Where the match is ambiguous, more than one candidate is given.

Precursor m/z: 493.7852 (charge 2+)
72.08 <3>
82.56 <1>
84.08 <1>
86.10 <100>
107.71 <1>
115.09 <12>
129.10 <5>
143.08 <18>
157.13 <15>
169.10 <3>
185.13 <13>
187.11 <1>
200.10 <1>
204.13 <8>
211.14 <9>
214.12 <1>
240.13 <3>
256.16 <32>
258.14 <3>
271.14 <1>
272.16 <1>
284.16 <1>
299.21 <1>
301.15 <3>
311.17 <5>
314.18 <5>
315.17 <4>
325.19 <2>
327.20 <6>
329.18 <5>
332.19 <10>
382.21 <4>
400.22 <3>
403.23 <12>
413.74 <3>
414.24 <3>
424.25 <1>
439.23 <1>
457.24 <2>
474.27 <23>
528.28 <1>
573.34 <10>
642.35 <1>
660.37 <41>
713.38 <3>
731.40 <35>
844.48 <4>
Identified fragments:
ion	m/z
y2 +GK	204.13
y3 +Q	332.19
y4 +A	403.23
y5 +A	474.27
y6 +V	573.34
y7 +S	660.37
y8 +A	731.40
b2 +AA	143.08
b3 +I	256.16
b4 +A	327.20
y1-H2O	129.10
y2-NH3	187.11
y3-H2O	314.18
y3-NH3	315.17
y5-NH3	457.24
y9-H2O^2+	413.74
a2	115.09
a4	299.21
internal AI-CO	157.13
internal AI	185.13
internal AQ	200.10
internal ASV-H2O	240.13
internal ASV	258.14
internal AAQ	271.14
internal IAS	272.16
internal ASVA	329.18
imm. V	72.08
imm. K-NH3	84.08
imm. L/I	86.10
Sequences that fit: {"AAIASVAAQGK": "99%"}
Mods: none
Calculated monoisotopic mass: 985.5556 Da
Precursor mass error: +0.2 ppm
Matched intensity: 89%
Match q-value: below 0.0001
Neutral mass: 985.556 Da
Stretches of unproven order: G10-K11

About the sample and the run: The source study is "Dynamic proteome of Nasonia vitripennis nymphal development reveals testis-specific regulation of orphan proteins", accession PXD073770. Sampled organism(s): Nasonia vitripennis. The digestion used trypsin. The instrument used was Q Exactive HF.